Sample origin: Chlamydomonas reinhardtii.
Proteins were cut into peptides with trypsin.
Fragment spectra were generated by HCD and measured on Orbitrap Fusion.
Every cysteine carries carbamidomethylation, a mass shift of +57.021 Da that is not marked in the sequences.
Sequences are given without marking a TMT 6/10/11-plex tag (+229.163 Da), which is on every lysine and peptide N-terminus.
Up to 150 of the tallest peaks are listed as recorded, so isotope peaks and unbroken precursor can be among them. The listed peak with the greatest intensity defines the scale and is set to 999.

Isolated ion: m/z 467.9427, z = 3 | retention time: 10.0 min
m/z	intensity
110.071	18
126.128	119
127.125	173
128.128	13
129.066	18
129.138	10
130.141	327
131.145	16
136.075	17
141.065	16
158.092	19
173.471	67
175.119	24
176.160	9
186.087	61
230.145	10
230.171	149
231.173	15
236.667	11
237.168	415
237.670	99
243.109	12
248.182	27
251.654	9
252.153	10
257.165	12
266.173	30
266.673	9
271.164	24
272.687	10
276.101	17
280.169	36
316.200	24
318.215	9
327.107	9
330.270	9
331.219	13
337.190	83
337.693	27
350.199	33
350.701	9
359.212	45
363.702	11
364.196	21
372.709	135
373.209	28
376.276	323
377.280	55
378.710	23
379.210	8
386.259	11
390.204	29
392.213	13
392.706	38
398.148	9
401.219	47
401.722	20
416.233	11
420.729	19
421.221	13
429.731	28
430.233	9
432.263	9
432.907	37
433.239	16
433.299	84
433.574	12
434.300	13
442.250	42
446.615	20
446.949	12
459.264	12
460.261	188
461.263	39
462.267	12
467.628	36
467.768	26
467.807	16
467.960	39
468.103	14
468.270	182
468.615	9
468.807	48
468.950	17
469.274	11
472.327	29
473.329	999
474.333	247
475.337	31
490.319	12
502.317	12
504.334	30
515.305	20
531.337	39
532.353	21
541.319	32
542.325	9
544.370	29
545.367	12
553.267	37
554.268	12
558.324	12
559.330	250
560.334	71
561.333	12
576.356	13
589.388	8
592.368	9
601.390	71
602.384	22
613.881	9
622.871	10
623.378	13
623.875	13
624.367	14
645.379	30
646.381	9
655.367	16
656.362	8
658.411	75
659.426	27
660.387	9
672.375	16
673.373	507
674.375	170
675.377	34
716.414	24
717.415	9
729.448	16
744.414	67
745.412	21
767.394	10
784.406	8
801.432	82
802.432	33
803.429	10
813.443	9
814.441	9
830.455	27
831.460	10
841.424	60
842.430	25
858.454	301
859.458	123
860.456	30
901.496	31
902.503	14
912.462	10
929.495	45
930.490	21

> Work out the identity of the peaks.
* 126.13 = tag reporter
* 127.13 = tag reporter
* 128.13 = tag reporter
* 129.07 = internal-AG
* 129.14 = tag reporter
* 130.14 = tag reporter
* 131.15 = tag reporter
* 158.09 = internal-NA-CO
* 186.09 = internal-NA
* 230.17 = whole tag
* 231.17 = whole tag 13C
* 237.17 = y2++
* 237.67 = y2++ 13C
* 243.11 = internal-NAG
* 272.69 = y3++
* 331.22 = a1+
* 359.21 = b1+
* 376.28 = y1+
* 377.28 = y1+ 13C
* 432.26 = a2+
* 442.25 = b2-H2O+
* 460.26 = b2+
* 461.26 = b2+ 13C
* 462.27 = b2+ 13C2
* 473.33 = y2+
* 474.33 = y2+ 13C
* 475.34 = y2+ 13C2
* 531.34 = a3+
* 541.32 = b3-H2O+
* 542.33 = b3-H2O+ 13C
* 544.37 = y3+
* 559.33 = b3+
* 560.33 = b3+ 13C
* 561.33 = b3+ 13C2
* 601.39 = y4+
* 645.38 = a4+
* 646.38 = a4+ 13C
* 655.37 = b4-H2O+
* 658.41 = y5+
* 673.37 = b4+
* 674.38 = b4+ 13C
* 675.38 = b4+ 13C2
* 716.41 = a5+
* 717.42 = a5+ 13C
* 729.45 = y6+
* 744.41 = b5+
* 745.41 = b5+ 13C
* 784.41 = b6-NH3+
* 801.43 = b6+
* 802.43 = b6+ 13C
* 803.43 = b6+ 13C2
* 830.46 = a7+
* 831.46 = a7+ 13C
* 841.42 = b7-NH3+
* 842.43 = b7-NH3+ 13C
* 858.45 = b7+
* 859.46 = b7+ 13C
* 860.46 = b7+ 13C2
* 901.50 = a8+
* 902.50 = a8+ 13C
* 912.46 = b8-NH3+
* 929.50 = b8+
* 930.49 = b8+ 13C

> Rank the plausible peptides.
ETVNAGGAPK - high